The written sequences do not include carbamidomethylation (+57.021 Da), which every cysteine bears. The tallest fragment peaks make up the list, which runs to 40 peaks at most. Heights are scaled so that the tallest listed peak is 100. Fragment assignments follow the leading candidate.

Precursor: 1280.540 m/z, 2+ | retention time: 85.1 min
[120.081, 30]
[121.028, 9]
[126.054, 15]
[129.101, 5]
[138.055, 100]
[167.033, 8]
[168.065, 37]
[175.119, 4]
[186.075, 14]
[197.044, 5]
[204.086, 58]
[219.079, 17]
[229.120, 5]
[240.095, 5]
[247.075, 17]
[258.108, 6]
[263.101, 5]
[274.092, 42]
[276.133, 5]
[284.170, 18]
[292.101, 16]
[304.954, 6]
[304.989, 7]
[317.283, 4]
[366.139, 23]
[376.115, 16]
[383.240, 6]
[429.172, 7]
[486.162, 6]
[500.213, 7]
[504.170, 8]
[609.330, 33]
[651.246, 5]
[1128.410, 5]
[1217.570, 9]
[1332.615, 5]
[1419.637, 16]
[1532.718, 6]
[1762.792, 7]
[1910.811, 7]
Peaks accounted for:
- immonium F, 120.081
- y1-H2O, 129.101
- a2, 219.079
- b2, 247.075
- y2, 284.170
- b3, 376.115
- y3, 383.240
- b4-H2O, 486.162
- b4, 504.170
- y5, 609.330
- b5, 651.246
- y11, 1217.570
- y12, 1332.615
- y13, 1419.637
- y14, 1532.718
- y16, 1762.792
Ranked matches:
* DMEQFFDDLSDSFSGTEPEVHK [confident]
Source protein: Anaphase-promoting complex subunit 5 (Anapc5, Q8BTZ4) | Species: Mus musculus | Neutral mass: 2559.065 Da

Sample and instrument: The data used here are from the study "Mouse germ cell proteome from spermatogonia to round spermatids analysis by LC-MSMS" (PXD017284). The sample analysed here came from Mus musculus. Conditions of this sample: material: male germ cells; fraction: fraction 1. Proteolytic enzyme: trypsin. Instrument: Q Exactive HF; fragmentation: HCD.